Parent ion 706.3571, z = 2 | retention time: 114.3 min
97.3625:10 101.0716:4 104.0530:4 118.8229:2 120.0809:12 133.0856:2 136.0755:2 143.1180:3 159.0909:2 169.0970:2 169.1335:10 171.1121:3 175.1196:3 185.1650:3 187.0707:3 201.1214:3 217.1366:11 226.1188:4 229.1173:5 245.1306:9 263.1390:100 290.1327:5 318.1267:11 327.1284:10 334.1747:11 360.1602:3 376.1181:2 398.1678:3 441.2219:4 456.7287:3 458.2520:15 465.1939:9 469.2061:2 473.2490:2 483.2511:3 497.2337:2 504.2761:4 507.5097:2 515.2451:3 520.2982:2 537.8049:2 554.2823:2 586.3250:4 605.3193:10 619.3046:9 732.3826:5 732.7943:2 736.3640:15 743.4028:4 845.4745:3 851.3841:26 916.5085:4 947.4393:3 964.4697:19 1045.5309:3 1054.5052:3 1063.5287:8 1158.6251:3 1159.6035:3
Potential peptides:
1. MWFLATGTGIAPF (very strong)
Calculated mass: 1410.7006 Da
Organism: Paracoccus denitrificans
Measured neutral mass: 1410.700 Da
Order not fixed by the main ion series: M1-W2, L4-G7, G9-I10, P12-F13
Fragment ions:
263.1390  y2+
334.1747  y3+
504.2761  y5+
605.3193  y6+
318.1267  b2+
465.1939  b3+
947.4393  b9-H2O+
290.1327  a2+
143.1180  int. GI-CO
169.0970  int. AP
171.1121  int. GI
104.0530  imm(M)
120.0809  imm(F)
159.0909  imm(W)

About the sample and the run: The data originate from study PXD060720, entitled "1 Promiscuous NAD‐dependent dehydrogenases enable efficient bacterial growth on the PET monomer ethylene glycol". The sample is from Paracoccus denitrificans SD1. Experimental condition: material: cells. The protease here was trypsin. Mass spectrometer Orbitrap Exploris 480, fragmentation HCD.